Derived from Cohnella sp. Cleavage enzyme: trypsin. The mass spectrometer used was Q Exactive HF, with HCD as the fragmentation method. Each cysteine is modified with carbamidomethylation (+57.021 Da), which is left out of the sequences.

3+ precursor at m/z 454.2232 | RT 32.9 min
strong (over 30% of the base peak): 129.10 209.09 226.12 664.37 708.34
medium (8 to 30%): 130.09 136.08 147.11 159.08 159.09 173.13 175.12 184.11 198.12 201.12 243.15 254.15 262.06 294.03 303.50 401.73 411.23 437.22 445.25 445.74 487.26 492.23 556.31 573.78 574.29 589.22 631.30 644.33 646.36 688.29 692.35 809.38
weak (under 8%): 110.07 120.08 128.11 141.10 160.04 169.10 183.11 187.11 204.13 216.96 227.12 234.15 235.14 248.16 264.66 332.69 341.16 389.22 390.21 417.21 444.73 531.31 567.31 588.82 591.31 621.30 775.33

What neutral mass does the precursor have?
Neutral mass: 1359.648 Da; formula: (m/z − 1.00728) × 3.

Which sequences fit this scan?
1. VDDRSDVSPGWK | 99%

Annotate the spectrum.
- 129.10: y1-H2O
- 130.09: y1-NH3
- 147.11: y1
- 159.09: Imm-W
- 187.11: a2
- 390.21: y3
- 487.26: y4
- 573.78: y10^2
- 574.29: y5
- 631.30: y11^2
- 688.29: b6

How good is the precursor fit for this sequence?
By calculation the m/z is 454.2212, which means an error of +4.3 ppm.